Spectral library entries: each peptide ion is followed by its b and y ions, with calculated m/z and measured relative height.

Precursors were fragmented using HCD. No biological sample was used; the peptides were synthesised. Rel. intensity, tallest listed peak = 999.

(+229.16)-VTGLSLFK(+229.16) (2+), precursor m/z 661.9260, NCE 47
	329.24 | 999 b1
	376.28 | 739 y1
	430.29 | 390 b2
	487.31 | 699 b3
	523.34 | 569 y2
	600.39 | 460 b4
	636.43 | 180 y3
	687.42 | 529 b5
	723.46 | 220 y4
	800.51 | 110 b6
	836.54 | 40 y5
	893.57 | 80 y6
	947.58 | 40 b7
	994.61 | 120 y7

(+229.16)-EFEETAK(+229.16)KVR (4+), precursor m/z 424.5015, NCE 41
	175.12 | 400 y1
	274.19 | 110 y2
	277.53 | 20 y5 3+
	311.21 | 20 y6 3+
	359.21 | 999 b1
	380.27 | 230 y4 2+
	402.28 | 110 y3
	415.79 | 330 y5 2+
	466.32 | 410 y6 2+
	506.28 | 589 b2
	530.84 | 160 y7 2+
	595.36 | 30 y8 2+
	635.32 | 280 b3
	764.37 | 70 b4

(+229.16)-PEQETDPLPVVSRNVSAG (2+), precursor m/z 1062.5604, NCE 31
	456.27 | 90 b2
	584.32 | 30 b3
	603.32 | 10 y6
	690.35 | 50 y7
	713.37 | 70 b4
	789.42 | 40 y8
	814.41 | 50 b5
	839.45 | 40 b13 2+
	896.48 | 30 b14 2+
	929.44 | 979 b6
	946.01 | 60 b15 2+
	985.54 | 110 y10
	989.53 | 60 b16 2+
	1025.04 | 90 b17 2+
	1139.58 | 130 b8
	1195.68 | 999 y12
	1310.71 | 20 y13
	1335.70 | 50 b10
	1411.75 | 50 y14
	1434.77 | 30 b11
	1540.80 | 30 y15
	1668.86 | 30 y16

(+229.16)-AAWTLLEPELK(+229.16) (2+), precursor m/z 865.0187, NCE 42
	301.21 | 999 b1
	372.24 | 629 b2
	376.28 | 629 y1
	489.36 | 370 y2
	558.32 | 380 b3
	618.40 | 70 y3
	659.37 | 470 b4
	715.46 | 609 y4
	772.46 | 290 b5
	885.54 | 140 b6
	957.58 | 60 y6
	1014.58 | 140 b7

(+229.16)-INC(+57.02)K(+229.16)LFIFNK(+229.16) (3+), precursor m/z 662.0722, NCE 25
	319.20 | 40 y3 2+
	343.25 | 220 b1
	376.28 | 130 y1
	457.30 | 40 b2
	487.80 | 170 b4 2+
	490.32 | 240 y2
	544.34 | 490 b5 2+
	617.87 | 869 b6 2+
	637.39 | 679 y3
	674.41 | 999 b7 2+
	684.44 | 60 y7 2+
	747.95 | 340 b8 2+
	750.47 | 360 y4
	764.46 | 90 y8 2+
	804.97 | 130 b9 2+
	821.48 | 450 y9 2+
	897.54 | 250 y5
	1010.62 | 80 y6
	1347.82 | 30 b7

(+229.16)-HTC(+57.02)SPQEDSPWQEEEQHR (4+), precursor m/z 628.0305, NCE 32
	175.12 | 270 y1
	312.18 | 150 y2
	314.66 | 519 b3 2+
	349.66 | 120 y5 2+
	358.17 | 310 b4 2+
	367.23 | 390 b1
	440.24 | 140 y3
	468.28 | 210 b2
	470.73 | 490 b6 2+
	535.25 | 160 b7 2+
	569.28 | 380 y4
	592.76 | 480 b8 2+
	598.93 | 490 y14 3+
	619.78 | 579 y9 2+
	636.28 | 729 b9 2+
	663.30 | 300 y10 2+
	698.32 | 659 y5
	715.34 | 999 b4
	720.81 | 220 y11 2+
	785.33 | 460 y12 2+
	827.36 | 769 y6
	897.89 | 609 y14 2+
	955.42 | 679 y7

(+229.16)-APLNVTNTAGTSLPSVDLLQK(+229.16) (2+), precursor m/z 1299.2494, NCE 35
	301.21 | 480 b1
	376.28 | 360 y1
	398.26 | 50 b2
	504.33 | 330 y2
	511.34 | 150 b3
	617.42 | 210 y3
	625.39 | 370 b4
	724.46 | 310 b5
	730.50 | 460 y4
	825.50 | 160 b6
	845.53 | 220 y5
	939.55 | 170 b7
	944.60 | 60 y6
	1031.63 | 50 y7
	1040.59 | 180 b8
	1111.63 | 220 b9
	1128.68 | 999 y8
	1149.15 | 60 y20 2+
	1168.65 | 90 b10
	1241.77 | 160 y9
	1269.70 | 120 b11
	1328.80 | 210 y10
	1356.73 | 140 b12
	1429.85 | 100 y11
	1469.82 | 220 b13
	1486.87 | 260 y12
	1557.90 | 160 y13
	1653.90 | 20 b15
	1658.95 | 100 y14
	1752.97 | 20 b16
	1773.00 | 90 y15
	1868.00 | 70 b17
	1874.04 | 120 y16
	1973.11 | 20 y17
	1981.08 | 20 b18

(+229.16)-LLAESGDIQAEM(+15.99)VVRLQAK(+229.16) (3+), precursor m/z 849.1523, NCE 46
	343.25 | 999 b1
	376.28 | 330 y1
	447.31 | 240 y2
	456.34 | 519 b2
	521.85 | 30 y7 2+
	527.38 | 370 b3
	575.37 | 120 y3
	656.42 | 280 b4
	688.46 | 120 y4
	743.45 | 60 b5
	800.47 | 50 b6
	915.50 | 500 b7
	943.62 | 30 y6
	1028.58 | 60 b8
	1042.69 | 20 y7
	1156.64 | 20 b9

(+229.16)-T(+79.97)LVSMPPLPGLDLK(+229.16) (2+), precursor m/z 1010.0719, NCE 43
	376.28 | 559 y1
	411.18 | 360 b1
	489.36 | 999 y2
	524.27 | 80 b2
	589.87 | 70 y9 2+
	604.39 | 230 y3
	623.34 | 110 b3
	710.37 | 20 b4
	717.47 | 60 y4
	774.49 | 90 y5
	871.55 | 899 y6
	984.63 | 80 y7
	1081.68 | 130 y8
	1178.73 | 250 y9

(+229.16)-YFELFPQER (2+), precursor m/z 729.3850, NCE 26
	175.12 | 659 y1
	304.16 | 40 y2
	393.23 | 519 b1
	529.27 | 340 y4
	540.30 | 200 b2
	669.34 | 480 b3
	676.34 | 240 y5
	782.43 | 470 b4
	789.43 | 440 y6
	918.47 | 200 y7
	929.50 | 999 b5
	1065.54 | 519 y8
	1154.61 | 90 b7
	1283.65 | 340 b8